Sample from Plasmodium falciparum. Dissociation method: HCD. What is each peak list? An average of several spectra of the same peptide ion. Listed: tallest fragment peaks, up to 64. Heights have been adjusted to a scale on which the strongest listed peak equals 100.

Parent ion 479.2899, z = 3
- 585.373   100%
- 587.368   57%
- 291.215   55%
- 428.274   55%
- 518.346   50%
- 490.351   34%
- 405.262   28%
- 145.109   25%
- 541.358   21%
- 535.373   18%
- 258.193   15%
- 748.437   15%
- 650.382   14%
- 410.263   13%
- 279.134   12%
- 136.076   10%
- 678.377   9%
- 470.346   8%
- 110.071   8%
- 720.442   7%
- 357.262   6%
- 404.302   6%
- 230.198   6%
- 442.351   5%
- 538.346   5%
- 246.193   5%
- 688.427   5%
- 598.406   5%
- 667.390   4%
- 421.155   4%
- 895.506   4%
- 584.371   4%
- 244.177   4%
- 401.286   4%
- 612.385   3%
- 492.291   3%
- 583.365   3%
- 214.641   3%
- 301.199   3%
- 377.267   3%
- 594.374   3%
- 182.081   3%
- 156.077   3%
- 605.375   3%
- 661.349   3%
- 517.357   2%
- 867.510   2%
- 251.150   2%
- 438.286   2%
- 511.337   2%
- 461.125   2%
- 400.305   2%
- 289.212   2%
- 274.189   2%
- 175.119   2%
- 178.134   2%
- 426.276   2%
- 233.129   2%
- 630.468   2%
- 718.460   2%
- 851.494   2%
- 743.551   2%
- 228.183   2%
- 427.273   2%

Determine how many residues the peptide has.
It has 9 residues.

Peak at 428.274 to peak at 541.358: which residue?
A difference of 113.084 is observed; it matches leucine or isoleucine (L/I), residue mass 113.084.

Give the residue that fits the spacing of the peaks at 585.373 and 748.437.
Observed 163.064, residue mass 163.063, matched to tyrosine (Y).

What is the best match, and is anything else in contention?
1. [iTRAQ4plex]-VLIDYFLHK[iTRAQ4plex] (very strong)

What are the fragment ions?
291.215 [y1] | 428.274 [y2] | 214.641 [y2²⁺] | 541.358 [y3] | 688.427 [y4] | 851.494 [y5] | 244.177 [b1] | 357.262 [b2] | 470.346 [b3] | 585.373 [b4] | 748.437 [b5] | 895.506 [b6] | 274.189 [y1-NH3] | 410.263 [y2-H2O] | 442.351 [a3] | 720.442 [a5] | 867.510 [a6] | 251.150 [int. LH] | 110.071 [imm H] | 136.076 [imm Y] | 145.109 [whole tag]

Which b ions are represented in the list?
b1, b2, b3, b4, b5 and b6.

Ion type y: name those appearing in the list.
y1, y2, y3, y4 and y5.

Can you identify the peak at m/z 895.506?
m/z 895.506 is identified as b6, representing the first 6 residues (VLIDYF), charge 1+.